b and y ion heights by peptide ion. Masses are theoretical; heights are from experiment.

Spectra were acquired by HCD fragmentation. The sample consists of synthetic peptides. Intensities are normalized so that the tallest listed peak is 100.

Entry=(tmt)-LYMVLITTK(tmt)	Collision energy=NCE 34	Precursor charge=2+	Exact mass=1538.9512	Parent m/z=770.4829
m/z (Th)  Height    label
=============================
343.254   100       b1
578.371   87        y3
736.427   73        b4
506.318   64        b2
637.358   64        b3
804.539   63        y5
691.455   59        y4
849.511   55        b5
376.276   43        y1
477.323   40        y2
962.595   30        b6
1197.711  27        y8
903.608   26        y6
1034.648  20        y7
1063.642  9         b7
1164.690  1         b8
//

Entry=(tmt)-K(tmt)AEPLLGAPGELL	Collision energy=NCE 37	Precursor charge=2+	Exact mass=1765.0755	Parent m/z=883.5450
m/z (Th)  Height    label
=============================
584.379   100       b7 2+
619.897   50        b8 2+
528.303   42        y5
787.508   40        b3
555.868   39        b6 2+
1167.750  26        b7
587.428   24        b1
1238.787  21        b8
997.645   16        b5
1110.729  13        b6
658.465   12        b2
245.186   11        y2
696.934   7         b10 2+
132.102   6         y1
761.456   6         b11 2+
884.561   4         b4
599.340   2         y6
374.229   1         y3
431.250   1         y4
668.424   1         b9 2+
//

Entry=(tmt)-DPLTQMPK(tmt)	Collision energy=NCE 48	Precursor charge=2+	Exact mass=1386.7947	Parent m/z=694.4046
m/z (Th)  Height    label
=============================
345.197   100       b1
473.328   59        y2
376.276   24        y1
442.250   18        b2
555.334   13        b3
656.382   8         b4
604.369   6         y3
784.440   6         b5
833.475   1         y5
//

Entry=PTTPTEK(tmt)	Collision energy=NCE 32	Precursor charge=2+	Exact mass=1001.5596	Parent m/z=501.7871
m/z (Th)  Height    label
=============================
703.419   100       y4
352.213   46        y4 2+
199.108   22        b2
402.737   22        y5 2+
804.466   22        y5
606.366   19        y3
376.276   17        y1
505.318   16        y2
300.155   14        b3
905.514   9         y6
//

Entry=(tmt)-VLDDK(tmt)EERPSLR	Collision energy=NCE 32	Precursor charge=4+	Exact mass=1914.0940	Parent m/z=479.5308
m/z (Th)  Height    label
=============================
379.219   100       y6 2+
579.842   86        b6 2+
415.249   70        y8 3+
453.591   49        y9 3+
472.288   33        y4
672.377   31        b4
557.350   25        b3
481.945   21        b8 3+
175.119   16        y1
515.321   15        b5 2+
314.698   13        y5 2+
581.001   13        b11 3+
644.363   11        b7 2+
543.307   9         b10 3+
329.239   7         b1
236.648   5         y4 2+
442.323   5         b2
529.628   4         y11 3+
375.235   3         y3
793.939   2         y11 2+
288.203   1         y2
//

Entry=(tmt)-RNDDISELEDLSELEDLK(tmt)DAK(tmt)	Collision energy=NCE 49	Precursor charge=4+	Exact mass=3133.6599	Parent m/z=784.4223
m/z (Th)  Height    label
=============================
365.688   100       b4 2+
308.174   44        b3 2+
730.368   37        b4
447.313   34        y2
530.267   21        b7 2+
376.276   15        y1
615.341   15        b3
465.746   14        b6 2+
562.340   14        y3
1059.527  12        b7
708.844   11        b10 2+
386.271   10        b1
422.230   7         b5 2+
930.484   6         b6
193.639   5         b1 2+
250.661   5         b2 2+
516.845   5         y5 2+
651.330   5         b9 2+
843.452   5         b5
1416.680  5         b10
500.314   4         b2
586.809   4         b8 2+
574.358   2         y6 2+
1301.653  2         b9
638.879   1         y7 2+
1344.684  1         b19 2+
//

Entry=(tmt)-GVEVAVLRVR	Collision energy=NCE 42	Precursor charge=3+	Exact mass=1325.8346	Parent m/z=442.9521
m/z (Th)  Height    label
=============================
515.303   100       b3
175.119   50        y1
386.260   47        b2
614.371   35        b4
685.408   25        b5
406.777   17        y7 2+
287.192   16        b1
527.335   14        b8 2+
274.187   13        y2
471.298   8         y8 2+
543.373   8         y4
713.478   8         y6
642.441   6         y5
784.477   6         b6
357.243   5         y6 2+
321.724   4         y5 2+
520.832   4         y9 2+
576.869   4         b9 2+
812.547   4         y7
272.190   3         y4 2+
430.288   3         y3
941.589   3         y8
215.648   1         y3 2+
//

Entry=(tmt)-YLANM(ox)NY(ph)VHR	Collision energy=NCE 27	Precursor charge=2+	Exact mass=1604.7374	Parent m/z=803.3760
m/z (Th)  Height    label
=============================
175.119   100       y1
393.234   67        b1
506.318   56        b2
577.355   35        b3
312.178   23        y2
1100.434  20        y8
1213.518  17        y9
691.398   16        b4
1029.397  14        y7
768.319   13        y5
1431.633  13        b9
411.246   9         y3
838.433   7         b5
915.354   6         y6
1294.574  6         b8
607.263   5         y9 2+
716.320   5         b9 2+
654.276   4         y4
//

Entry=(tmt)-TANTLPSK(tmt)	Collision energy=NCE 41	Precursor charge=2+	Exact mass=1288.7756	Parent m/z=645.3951
m/z (Th)  Height    label
=============================
560.361   100       y3
617.346   51        b4
730.430   32        b5
376.276   24        y1
331.218   22        b1
516.298   22        b3
673.445   15        y4
402.255   13        b2
959.572   9         y7
774.492   8         y5
463.308   7         y2
888.535   5         y6
914.514   2         b7
//

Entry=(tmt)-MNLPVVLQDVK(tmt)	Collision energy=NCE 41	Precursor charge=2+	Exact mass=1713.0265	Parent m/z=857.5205
m/z (Th)  Height    label
=============================
475.254   100       b2
475.344   46        y2
588.338   45        b3
361.211   38        b1
376.276   34        y1
784.459   21        b5
590.371   13        y3
831.514   12        y5
718.430   11        y4
883.527   11        b6
1126.703  10        y8
685.390   9         b4
930.582   6         y6
996.611   3         b7
1239.697  3         b9
1029.651  2         y7
//

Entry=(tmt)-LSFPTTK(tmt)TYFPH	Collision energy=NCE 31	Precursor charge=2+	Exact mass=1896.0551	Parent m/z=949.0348
m/z (Th)  Height    label
=============================
822.974   100       b10 2+
749.440   39        b9 2+
253.130   38        y2
577.355   20        b3
1320.715  16        y9
343.254   15        b1
430.286   15        b2
156.077   14        y1
667.908   11        b8 2+
871.500   9         b11 2+
1644.940  9         b10
1554.815  7         y11
400.198   5         y3
617.384   5         b7 2+
1497.872  5         b9
664.309   3         y5
1233.761  3         b7
1334.808  3         b8
1467.783  3         y10
563.261   2         y4
660.861   2         y9 2+
777.911   2         y11 2+
876.503   2         b6
1021.567  2         y6
1122.615  2         y7
1223.662  1         y8
//

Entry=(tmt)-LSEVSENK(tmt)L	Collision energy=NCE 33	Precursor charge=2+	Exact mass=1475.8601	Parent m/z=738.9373
m/z (Th)  Height    label
=============================
343.254   100       b1
673.390   74        b8 2+
559.329   73        b3
1134.620  73        y8
819.477   68        y5
603.403   51        y3
658.397   50        b4
918.546   40        y6
430.286   36        b2
874.472   30        b6
489.360   22        y2
745.429   20        b5
1047.588  20        y7
732.445   18        y4
988.515   16        b7
//